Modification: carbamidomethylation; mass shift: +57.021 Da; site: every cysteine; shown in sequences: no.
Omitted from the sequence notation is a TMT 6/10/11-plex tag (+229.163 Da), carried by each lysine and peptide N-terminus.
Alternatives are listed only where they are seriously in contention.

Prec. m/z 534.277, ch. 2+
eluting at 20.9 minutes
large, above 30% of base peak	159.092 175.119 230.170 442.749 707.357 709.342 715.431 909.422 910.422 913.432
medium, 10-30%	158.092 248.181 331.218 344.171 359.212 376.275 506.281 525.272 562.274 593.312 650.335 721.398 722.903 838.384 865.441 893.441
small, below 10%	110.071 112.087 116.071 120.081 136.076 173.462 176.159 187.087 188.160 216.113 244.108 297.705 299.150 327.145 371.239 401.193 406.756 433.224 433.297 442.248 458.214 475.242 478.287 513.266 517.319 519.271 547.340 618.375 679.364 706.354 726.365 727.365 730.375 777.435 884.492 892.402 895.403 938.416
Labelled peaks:
| m/z | ion |
|---|---|
| 175.119 | y1 |
| 475.242 | y4 |
| 562.274 | y5 |
| 709.342 | y6 |
| 359.212 | b1 |
| 506.281 | b2 |
| 593.312 | b3 |
| 650.335 | b4 |
| 707.357 | b5 |
| 893.441 | b6 |
| 158.092 | y1-NH3 |
| 344.171 | y2-NH3 |
| 401.193 | y3-NH3 |
| 458.214 | y4-NH3 |
| 331.218 | a1 |
| 478.287 | a2 |
| 679.364 | a5 |
| 865.441 | a6 |
| 525.272 | precursor-H2O++ |
| 112.087 | imm R-NH3 |
| 120.081 | imm F |
| 159.092 | imm W |
| 230.170 | cleaved tag |
Call: EFSGGWR (prob. 99%)
PTMs: only the fixed ones
Formula: C46[13C]4H71N12[15N]O13
Explained intensity: 46%
Species: Homo sapiens

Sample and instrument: The sample was sourced from Homo sapiens. Sample details: material: sperm from semen; clinical group: normal. Peptides were generated by digestion with trypsin. Setup: Orbitrap Fusion, HCD.